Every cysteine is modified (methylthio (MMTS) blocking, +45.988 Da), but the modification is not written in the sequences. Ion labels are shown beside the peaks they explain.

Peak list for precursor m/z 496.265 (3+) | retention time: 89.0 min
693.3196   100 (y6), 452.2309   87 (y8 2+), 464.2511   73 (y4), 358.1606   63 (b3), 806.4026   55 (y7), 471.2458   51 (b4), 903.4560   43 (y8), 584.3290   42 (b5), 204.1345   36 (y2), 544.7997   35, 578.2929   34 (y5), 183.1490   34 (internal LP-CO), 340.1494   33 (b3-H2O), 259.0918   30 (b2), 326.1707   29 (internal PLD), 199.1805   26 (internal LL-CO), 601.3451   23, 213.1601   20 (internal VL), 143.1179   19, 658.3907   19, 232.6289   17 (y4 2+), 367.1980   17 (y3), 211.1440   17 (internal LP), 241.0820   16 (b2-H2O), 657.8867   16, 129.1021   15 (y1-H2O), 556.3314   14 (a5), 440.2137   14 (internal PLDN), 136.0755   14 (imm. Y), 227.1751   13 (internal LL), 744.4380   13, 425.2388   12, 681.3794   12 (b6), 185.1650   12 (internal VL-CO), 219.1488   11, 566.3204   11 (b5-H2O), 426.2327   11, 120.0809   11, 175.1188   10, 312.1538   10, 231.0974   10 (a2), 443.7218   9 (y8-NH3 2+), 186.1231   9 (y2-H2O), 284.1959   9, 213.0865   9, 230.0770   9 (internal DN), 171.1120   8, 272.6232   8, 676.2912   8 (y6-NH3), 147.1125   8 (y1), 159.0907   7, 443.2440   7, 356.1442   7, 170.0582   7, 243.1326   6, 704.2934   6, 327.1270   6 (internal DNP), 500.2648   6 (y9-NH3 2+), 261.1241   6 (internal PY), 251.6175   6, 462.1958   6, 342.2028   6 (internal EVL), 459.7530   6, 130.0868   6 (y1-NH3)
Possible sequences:
1. EEVLLPLDNPYGK (confidence 0.99)
Modified residues: none
Formula: C68H107N15O22
Matched intensity: 78%
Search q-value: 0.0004
Source protein: Uricase (Uox, P09118)
Protein positions: 278-290
Organism: Rattus norvegicus
Observed mass: 1485.773 Da
Order taken from the database: none

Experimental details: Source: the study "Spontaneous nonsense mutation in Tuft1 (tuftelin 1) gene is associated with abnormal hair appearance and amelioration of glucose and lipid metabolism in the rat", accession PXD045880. Sample organism: Rattus norvegicus. Experimental condition: strain: BXH6 recombinant inbred; material: liver; genotype: Tuft1 nonsense mutant. The proteins underwent trypsin digestion. The peptide ions were fragmented by HCD; the mass spectrometer was Orbitrap Exploris 480.